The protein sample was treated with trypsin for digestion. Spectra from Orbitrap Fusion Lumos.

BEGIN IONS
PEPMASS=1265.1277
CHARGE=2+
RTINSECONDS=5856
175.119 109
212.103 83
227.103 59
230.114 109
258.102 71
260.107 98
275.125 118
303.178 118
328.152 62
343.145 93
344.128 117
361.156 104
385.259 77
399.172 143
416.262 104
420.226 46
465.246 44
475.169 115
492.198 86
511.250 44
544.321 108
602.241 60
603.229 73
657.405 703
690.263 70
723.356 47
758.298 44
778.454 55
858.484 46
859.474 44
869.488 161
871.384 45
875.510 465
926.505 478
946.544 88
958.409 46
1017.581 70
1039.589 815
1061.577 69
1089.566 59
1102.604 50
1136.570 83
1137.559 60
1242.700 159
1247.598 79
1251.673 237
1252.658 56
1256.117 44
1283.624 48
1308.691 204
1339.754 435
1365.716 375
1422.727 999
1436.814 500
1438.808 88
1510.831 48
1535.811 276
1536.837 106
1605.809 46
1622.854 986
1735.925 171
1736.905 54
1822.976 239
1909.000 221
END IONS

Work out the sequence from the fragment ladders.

The uncharged mass of the precursor at m/z 1265.1277 (2+) is 2528.241 Da.

From the C-terminus, the y series, with water plus one proton (19.018) as its origin:
y1 175.119: +156.101 = R
y? 303.178: +128.059 = a gap that fits Q, or A + G (order open)
y? 416.262: +113.084 = L/I
y? 544.321: +128.059 = Q
y? 657.405: +113.084 = L/I
y? 869.488: +212.083 = a gap that fits D + P (order open)
y? 926.505: +57.017 = G
y? 1039.589: +113.084 = L/I
y? 1251.673: +212.084 = a gap that fits D + P (order open)
y? 1308.691: +57.018 = G
y? 1365.716: +57.025 = G
y? 1422.727: +57.011 = G
y? 1535.811: +113.084 = L/I
y? 1622.854: +87.043 = S
y? 1735.925: +113.071 = L/I
y? 1822.976: +87.051 = S
Last y ion to MH+: 706.27 = an open gap

b series (read from the N-terminus; start 1.007, a proton):
b2 230.114: +229.107 = a gap that fits Q + T (order open)
b3 361.156: +131.042 = M
b4 492.198: +131.042 = M

From b 492.198, y 1822.976 and the neutral mass: 215.08 = a gap that fits N + T, or Q + S (order open)

Partial sequence: [gap 229.107]MM[gap 215.08]SLSLGGG[gap 212.084]LG[gap 212.083]LQL[gap 128.059]R. L = Leu or Ile.

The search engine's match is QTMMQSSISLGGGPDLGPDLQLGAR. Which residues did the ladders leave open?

229.107: QT, 229.106 by calculation
215.08: QS, 215.091 by calculation
212.084: PD, 212.080 by calculation
212.083: PD, 212.080 by calculation
128.059: GA, 128.059 by calculation
Calculated mass 2528.236 Da; observed 2528.241 Da.

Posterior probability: 99%
Marked peaks: y15 1422.727, y17 1622.854, y10 1039.589, y6 657.405, y9 926.505, y14 1365.716, y16 1535.811, y19 1822.976, y12 1251.673, y13 1308.691, y18 1735.925, y8 869.488, y3 303.178, b3-17 344.128, b4-17 475.169, y1 175.119, b2 230.114, y5 544.321, y4 416.262, b3 361.156, internal-MQ 260.107, b3-18 343.145, b4 492.198, b2-18 212.103, b5-17 603.229, b6-17 690.263, b5-18 602.241, y17-17 1605.809, precursor-18(2+) 1256.117, y18-18(2+) 859.474